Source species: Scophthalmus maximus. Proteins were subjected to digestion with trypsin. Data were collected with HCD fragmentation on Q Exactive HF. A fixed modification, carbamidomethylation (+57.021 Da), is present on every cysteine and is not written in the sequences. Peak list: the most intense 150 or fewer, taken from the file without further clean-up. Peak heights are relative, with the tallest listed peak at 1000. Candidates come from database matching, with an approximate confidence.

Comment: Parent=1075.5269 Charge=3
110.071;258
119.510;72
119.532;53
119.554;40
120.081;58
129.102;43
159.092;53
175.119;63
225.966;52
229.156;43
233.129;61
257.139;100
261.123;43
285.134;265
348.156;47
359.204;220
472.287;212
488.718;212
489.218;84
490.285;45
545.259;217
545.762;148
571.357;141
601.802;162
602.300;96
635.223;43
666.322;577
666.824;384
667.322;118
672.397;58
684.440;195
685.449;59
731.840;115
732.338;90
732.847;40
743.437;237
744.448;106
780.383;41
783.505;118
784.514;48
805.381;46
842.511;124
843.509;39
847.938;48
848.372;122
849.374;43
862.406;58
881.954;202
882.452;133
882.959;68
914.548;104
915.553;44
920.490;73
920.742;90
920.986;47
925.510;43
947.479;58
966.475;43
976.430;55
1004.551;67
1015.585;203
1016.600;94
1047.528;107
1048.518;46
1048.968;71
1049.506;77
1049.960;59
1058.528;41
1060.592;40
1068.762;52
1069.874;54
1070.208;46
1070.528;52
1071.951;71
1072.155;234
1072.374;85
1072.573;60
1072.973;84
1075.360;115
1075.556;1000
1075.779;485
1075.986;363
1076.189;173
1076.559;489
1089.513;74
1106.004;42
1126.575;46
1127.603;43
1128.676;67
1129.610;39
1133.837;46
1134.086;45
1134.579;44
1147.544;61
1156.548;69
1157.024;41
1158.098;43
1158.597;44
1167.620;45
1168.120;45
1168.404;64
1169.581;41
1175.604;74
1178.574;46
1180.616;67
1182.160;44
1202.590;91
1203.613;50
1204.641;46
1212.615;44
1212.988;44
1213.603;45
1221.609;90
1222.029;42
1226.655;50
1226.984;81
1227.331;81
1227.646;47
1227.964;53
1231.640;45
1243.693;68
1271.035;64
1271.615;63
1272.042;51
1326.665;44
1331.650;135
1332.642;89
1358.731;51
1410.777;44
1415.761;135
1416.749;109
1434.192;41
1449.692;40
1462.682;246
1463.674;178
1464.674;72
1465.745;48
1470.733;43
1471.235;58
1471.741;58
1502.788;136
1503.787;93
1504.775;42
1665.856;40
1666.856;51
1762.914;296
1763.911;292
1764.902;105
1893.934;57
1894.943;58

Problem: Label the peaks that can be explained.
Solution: y1+ +R at 175.119; y3+ +PS at 359.204; y4+ +L at 472.287; y5+ +V at 571.357; y6+ +I at 684.440; y7+ +V at 783.505; y8+ +M at 914.548; y9+ +T at 1015.585; y10+ +I at 1128.676; y11+ +D at 1243.693; y12+ +D at 1358.731; y13+ +G at 1415.761; y14+ +S at 1502.788; y15+ +Y at 1665.856; y16+ +P at 1762.914; y16++ at 881.954; y17+ +M at 1893.934; y17++ at 947.479; y26++ at 1470.733; b2+ +HF at 285.134; b7+ at 848.372; b8+ +Q at 976.430; b8++ at 488.718; b9+ +L at 1089.513; b9++ at 545.259; b10+ +L at 1202.590; b10++ at 601.802; b11+ +E at 1331.650; b11++ at 666.322; b12+ +M at 1462.682; b12++ at 731.840; b18++ at 1048.968; y21-NH3++ at 1180.616; a2+ at 257.139; int. PY-CO at 233.129; int. PY at 261.123; int. PYS at 348.156; imm(H) at 110.071; imm(F) at 120.081; b8++ iso1 at 489.218; b9++ iso1 at 545.762; b10++ iso1 at 602.300; b11++ iso1 at 666.824; b11++ iso2 at 667.322; y6+ iso1 at 685.449; b12++ iso1 at 732.338; y7+ iso1 at 784.514; b7+ iso1 at 849.374; y16++ iso1 at 882.452; y16++ iso2 at 882.959; y8+ iso1 at 915.553; b12+ iso1 at 1463.674; b12+ iso2 at 1464.674; y26++ iso1 at 1471.235; y26++ iso2 at 1471.741; y14+ iso1 at 1503.787; y15+ iso1 at 1666.856; y16+ iso1 at 1763.911; y16+ iso2 at 1764.902; y17+ iso1 at 1894.943

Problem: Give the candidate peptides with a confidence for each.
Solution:
* HFPDDHVQLLEMPYSGDDITMVIVLPSR: near certain

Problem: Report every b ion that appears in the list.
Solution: b2, b7, b8, b9, b10, b11, b12 and b18.

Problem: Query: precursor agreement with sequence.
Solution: Calculation gives m/z 1075.5300, hence an error of -2.9 ppm.